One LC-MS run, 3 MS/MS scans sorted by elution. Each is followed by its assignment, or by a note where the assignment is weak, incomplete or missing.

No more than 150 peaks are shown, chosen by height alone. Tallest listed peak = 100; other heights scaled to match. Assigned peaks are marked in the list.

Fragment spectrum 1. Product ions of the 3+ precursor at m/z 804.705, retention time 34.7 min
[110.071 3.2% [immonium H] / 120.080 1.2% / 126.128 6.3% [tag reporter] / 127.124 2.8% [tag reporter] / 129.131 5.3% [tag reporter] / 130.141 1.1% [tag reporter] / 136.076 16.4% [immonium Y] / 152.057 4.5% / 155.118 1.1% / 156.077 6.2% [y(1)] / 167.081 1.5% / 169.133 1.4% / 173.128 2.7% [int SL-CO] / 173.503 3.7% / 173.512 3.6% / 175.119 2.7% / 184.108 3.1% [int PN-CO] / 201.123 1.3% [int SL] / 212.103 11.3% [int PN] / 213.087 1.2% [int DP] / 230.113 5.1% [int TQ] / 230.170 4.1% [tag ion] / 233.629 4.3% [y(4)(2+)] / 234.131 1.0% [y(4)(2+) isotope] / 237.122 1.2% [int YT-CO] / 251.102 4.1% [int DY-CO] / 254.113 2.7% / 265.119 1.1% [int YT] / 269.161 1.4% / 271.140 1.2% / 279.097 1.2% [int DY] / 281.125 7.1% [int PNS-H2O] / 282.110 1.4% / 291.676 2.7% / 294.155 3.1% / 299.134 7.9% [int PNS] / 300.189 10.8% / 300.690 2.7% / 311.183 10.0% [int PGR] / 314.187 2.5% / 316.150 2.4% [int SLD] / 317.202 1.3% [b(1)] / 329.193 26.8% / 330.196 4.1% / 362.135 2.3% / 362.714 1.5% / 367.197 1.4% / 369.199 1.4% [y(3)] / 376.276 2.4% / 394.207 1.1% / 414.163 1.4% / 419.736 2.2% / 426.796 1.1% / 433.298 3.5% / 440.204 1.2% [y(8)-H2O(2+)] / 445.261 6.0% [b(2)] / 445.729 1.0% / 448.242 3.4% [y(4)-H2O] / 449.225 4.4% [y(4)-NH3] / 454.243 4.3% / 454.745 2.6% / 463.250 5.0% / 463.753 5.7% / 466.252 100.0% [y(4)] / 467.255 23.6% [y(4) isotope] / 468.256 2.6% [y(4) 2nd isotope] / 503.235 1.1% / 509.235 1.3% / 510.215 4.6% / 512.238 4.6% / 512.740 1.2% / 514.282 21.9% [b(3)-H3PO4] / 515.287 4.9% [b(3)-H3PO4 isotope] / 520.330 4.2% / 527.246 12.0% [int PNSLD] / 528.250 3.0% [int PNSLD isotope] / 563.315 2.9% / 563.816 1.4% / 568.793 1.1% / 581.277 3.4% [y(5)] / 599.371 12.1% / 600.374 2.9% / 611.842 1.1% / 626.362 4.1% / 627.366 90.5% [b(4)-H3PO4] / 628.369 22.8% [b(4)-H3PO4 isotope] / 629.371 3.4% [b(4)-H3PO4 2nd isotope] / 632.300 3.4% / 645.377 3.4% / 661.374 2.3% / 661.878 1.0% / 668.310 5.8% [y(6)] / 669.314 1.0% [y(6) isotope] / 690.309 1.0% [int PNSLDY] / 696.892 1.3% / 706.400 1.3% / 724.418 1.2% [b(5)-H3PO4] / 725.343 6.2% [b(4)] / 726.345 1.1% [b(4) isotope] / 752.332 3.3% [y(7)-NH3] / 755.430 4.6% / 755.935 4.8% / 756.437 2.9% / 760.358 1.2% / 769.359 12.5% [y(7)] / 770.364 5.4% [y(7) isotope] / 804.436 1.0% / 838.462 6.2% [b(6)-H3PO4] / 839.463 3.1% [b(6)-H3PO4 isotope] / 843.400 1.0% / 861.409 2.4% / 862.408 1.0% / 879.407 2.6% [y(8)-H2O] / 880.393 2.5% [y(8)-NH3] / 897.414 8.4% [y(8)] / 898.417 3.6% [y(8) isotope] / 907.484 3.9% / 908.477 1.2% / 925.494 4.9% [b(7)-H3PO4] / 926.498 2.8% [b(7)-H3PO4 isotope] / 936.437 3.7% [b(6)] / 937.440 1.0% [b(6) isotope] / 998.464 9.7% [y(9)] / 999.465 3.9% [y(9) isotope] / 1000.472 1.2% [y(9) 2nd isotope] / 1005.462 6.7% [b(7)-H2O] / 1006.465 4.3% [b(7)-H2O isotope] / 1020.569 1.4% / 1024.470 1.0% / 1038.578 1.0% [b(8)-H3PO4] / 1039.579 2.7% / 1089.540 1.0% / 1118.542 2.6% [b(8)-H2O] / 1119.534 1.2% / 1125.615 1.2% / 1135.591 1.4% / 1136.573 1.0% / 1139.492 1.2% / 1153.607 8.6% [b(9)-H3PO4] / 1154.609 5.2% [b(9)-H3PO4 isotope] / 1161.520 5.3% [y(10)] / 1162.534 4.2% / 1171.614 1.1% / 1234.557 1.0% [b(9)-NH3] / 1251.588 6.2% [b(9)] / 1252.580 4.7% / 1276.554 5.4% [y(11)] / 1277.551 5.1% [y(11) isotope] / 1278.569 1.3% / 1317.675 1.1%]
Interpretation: (tmt)-SQS(ph)LPNSLDYTQTSDPGRH, 99%
Explained intensity: 72% | Backbone bonds with an ion: 14 of 18 | From protein: Regulator of microtubule dynamics protein 3 (RMDN3, Q96TC7) | Precursor neutral mass: 2411.093 Da

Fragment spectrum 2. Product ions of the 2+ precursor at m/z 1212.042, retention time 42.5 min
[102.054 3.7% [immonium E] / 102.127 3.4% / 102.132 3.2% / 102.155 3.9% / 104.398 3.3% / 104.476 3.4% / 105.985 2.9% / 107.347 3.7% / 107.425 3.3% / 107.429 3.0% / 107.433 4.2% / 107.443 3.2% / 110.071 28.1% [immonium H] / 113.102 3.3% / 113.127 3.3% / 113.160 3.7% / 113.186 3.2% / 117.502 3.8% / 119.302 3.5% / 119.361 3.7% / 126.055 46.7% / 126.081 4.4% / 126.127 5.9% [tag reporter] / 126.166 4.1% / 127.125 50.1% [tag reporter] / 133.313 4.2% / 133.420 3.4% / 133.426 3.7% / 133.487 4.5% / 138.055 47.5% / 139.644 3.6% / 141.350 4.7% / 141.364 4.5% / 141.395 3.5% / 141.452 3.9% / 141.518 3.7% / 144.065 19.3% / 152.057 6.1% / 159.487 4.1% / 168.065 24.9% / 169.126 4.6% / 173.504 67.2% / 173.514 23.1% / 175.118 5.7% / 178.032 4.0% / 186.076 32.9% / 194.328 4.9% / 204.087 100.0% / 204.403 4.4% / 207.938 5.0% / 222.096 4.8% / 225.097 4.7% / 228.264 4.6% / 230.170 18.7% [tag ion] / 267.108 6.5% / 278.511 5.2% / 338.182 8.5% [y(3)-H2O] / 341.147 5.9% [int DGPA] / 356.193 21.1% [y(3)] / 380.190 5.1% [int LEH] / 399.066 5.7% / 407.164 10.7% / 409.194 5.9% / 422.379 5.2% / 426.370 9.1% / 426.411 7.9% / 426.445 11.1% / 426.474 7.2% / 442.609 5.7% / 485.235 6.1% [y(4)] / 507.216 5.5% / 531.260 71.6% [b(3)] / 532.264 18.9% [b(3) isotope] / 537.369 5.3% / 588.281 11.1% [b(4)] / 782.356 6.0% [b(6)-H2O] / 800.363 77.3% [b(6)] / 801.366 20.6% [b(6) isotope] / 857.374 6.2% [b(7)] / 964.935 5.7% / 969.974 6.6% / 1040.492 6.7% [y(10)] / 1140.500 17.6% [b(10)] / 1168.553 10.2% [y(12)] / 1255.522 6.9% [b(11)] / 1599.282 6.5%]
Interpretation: (tmt)-EGDGPDGPADDGAGAQADLEHSL, 90%
Explained intensity: 39% | Backbone bonds with an ion: 9 of 22 | From protein: Pro-opiomelanocortin (POMC, P01189) | Precursor neutral mass: 2422.069 Da

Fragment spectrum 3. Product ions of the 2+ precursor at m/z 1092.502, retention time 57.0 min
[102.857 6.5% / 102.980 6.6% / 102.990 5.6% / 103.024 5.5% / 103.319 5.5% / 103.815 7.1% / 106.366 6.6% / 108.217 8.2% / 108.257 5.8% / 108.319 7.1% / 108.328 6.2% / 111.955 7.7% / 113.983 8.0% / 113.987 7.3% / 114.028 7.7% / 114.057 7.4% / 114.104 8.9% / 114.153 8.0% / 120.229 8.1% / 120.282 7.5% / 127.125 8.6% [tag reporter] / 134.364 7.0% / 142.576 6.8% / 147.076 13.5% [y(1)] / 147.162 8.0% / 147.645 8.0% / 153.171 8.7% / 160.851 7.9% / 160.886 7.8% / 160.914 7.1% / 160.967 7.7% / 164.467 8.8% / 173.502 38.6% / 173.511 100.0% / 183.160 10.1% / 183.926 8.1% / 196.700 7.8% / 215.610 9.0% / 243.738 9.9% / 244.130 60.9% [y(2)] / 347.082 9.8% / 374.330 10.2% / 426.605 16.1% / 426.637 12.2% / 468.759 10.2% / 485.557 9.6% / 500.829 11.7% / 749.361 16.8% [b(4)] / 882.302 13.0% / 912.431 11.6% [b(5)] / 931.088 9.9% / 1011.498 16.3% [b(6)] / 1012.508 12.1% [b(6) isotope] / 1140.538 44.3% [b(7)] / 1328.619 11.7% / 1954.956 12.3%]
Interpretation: (tmt)-DFQEYVEPGEDFPASPQ, 80% / other, 20%
Precursor neutral mass: 2182.989 Da

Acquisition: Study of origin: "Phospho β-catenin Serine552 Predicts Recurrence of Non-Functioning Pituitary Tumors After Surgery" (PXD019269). Organism: Homo sapiens. Sample conditions: material: pituitary tumour tissue; clinical group: non-functioning pituitary tumour; extract: TiO2 phosphopeptide enrichment; tmt channels: non-invasive/non-recurrent (126), invasive (127, 129), recurrent (130); fraction: bRPLC fraction 6. The protease used was trypsin. Spectra were recorded on LTQ Orbitrap using HCD fragmentation.